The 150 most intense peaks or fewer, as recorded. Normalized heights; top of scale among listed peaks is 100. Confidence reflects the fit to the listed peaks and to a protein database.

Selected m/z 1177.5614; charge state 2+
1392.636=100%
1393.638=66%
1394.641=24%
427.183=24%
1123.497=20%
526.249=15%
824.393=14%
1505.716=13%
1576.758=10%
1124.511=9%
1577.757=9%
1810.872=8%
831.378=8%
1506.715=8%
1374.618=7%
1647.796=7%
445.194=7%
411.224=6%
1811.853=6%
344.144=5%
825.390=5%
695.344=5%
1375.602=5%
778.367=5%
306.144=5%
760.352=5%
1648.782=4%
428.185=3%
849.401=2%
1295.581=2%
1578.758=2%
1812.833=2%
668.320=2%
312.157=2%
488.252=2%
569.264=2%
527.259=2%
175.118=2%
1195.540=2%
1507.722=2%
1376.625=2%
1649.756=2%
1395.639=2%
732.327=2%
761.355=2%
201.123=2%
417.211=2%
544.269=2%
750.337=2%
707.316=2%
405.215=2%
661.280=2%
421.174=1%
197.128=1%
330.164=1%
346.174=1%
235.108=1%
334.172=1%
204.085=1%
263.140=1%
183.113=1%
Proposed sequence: DDLTVYAALPTAPSDEYGNVSR
Match confidence: confident
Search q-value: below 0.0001
Precursor neutral mass: 2353.108 Da
Annotation:
175.118: y1
183.113: internal-TV-H2O
201.123: internal-TV
235.108: internal-YA
263.140: internal-VY
306.144: internal-YAA
312.157: internal-DLT-H2O
330.164: internal-DLT
344.144: b3
405.215: internal-VYAA
427.183: b4-H2O
428.185: b4-H2O isotope
445.194: b4
526.249: b5-H2O
544.269: b5
695.344: y6
707.316: b6
760.352: b7-H2O
761.355: b7-H2O isotope
778.367: b7
824.393: y7
825.390: y7 isotope
831.378: b8-H2O
849.401: b8
1123.497: y10
1295.581: y12
1374.618: y13-H2O
1375.602: y13-NH3
1392.636: y13
1393.638: y13 isotope
1394.641: y13 2nd isotope
1395.639: y13 3rd isotope
1505.716: y14
1506.715: y14 isotope
1507.722: y14 2nd isotope
1576.758: y15
1577.757: y15 isotope
1578.758: y15 2nd isotope
1647.796: y16
1810.872: y17

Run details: Sample from Glycine max. Digested with trypsin. The data come from Q Exactive HF.